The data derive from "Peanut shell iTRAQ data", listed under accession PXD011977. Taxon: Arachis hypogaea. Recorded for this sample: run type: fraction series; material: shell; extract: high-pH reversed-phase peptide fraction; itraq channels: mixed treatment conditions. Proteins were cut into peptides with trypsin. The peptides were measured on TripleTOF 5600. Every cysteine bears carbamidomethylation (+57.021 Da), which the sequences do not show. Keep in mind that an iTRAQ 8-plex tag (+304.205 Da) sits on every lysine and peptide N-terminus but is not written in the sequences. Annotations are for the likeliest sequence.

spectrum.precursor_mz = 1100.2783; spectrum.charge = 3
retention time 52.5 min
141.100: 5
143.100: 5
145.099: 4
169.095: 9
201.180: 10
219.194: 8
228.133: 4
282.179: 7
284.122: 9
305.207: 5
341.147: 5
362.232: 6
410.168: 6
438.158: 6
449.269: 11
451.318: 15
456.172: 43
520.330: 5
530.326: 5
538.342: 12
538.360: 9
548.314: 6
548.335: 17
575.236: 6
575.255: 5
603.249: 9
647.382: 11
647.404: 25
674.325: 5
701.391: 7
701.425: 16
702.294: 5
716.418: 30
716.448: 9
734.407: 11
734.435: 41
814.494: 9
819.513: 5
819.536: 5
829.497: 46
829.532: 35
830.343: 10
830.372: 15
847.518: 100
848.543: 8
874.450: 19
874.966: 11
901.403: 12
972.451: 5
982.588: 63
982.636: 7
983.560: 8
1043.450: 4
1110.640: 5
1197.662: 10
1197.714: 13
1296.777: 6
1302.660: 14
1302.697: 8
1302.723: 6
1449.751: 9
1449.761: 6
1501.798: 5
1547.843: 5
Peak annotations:
451.318 → y1
538.342 → y2
701.425 → y3
814.494 → y4
982.588 → y6
1110.640 → y7
1197.662 → y8
362.232 → b1
449.269 → b2
548.335 → b3
647.404 → b4
734.435 → b5
847.518 → b6
1302.697 → b11
1449.751 → b12
530.326 → b3-H2O
716.418 → b5-H2O
829.497 → b6-H2O
520.330 → a3
169.095 → int(PA)
228.133 → int(VQ)
282.179 → int(PAL)
284.122 → int(PGE)
341.147 → int(PGEG)
456.172 → int(PGEGD)
First choice: GSVVSIPGEGDFVQAAALVSQPALYSK, secure
Modified residues: only the fixed ones
Elemental formula: C135[13C]14H240N36[15N]2O45
Theoretical neutral mass: 3297.8070 Da
Intensity explained: 61%
Cleavages seen: 15 of 26
Observed mass: 3297.813 Da
Residues whose order the peaks leave open: P7-D11, V13-V19, P22-A23